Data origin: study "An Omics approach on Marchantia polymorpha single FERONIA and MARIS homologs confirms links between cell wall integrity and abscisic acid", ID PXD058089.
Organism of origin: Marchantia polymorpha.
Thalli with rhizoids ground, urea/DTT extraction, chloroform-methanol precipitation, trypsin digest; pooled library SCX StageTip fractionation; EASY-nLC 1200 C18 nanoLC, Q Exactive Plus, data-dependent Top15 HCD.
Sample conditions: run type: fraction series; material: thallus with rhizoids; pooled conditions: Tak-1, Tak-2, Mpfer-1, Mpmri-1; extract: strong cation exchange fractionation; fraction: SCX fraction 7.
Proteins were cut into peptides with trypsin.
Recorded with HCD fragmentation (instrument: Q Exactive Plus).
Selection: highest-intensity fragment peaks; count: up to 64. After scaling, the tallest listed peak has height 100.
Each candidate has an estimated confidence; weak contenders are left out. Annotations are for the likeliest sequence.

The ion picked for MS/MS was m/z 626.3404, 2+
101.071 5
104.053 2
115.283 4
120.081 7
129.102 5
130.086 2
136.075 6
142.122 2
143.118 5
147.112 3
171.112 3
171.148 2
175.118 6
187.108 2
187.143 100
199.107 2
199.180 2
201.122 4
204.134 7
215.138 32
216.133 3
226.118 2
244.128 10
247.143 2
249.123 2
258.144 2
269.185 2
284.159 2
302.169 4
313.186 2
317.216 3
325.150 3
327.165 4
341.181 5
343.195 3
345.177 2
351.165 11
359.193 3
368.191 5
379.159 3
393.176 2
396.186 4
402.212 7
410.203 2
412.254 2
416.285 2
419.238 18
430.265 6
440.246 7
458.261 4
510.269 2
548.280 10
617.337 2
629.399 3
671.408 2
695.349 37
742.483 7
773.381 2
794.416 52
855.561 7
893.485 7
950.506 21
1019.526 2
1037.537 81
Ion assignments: 175.118 is y1 +R | 419.238 is y3 +PF | 548.280 is y4 +E | 695.349 is y5 +F | 794.416 is y6 +V | 893.485 is y7 +V | 950.506 is y8 +G | 1037.537 is y9 +S | 215.138 is b2 +TL | 302.169 is b3 +S | 359.193 is b4 +G | 458.261 is b5 +V | 402.212 is y3-NH3 | 1019.526 is y9-H2O | 510.269 is y9-H2O 2+ | 284.159 is b3-H2O | 341.181 is b4-H2O | 440.246 is b5-H2O | 187.143 is a2 | 430.265 is a5 | 617.337 is parent-H2O 2+ | 201.122 is LS internal | 226.118 is SGV-H2O internal | 244.128 is SGV internal | 247.143 is VF internal | 258.144 is LSG internal | 343.195 is SGVV internal | 120.081 is Imm-F
Top hit: TLSGVVFEPFR - 0.99
Formula: C59H90N14O16
Theoretical neutral mass: 1250.6659 Da
Intensity explained: 78%
Bonds covered: 8 of 10
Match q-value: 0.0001
Protein: Ferritin (AXG93_4019s1050, A0A176WMX0)
Organism: Marchantia polymorpha
Measured neutral mass: 1250.666 Da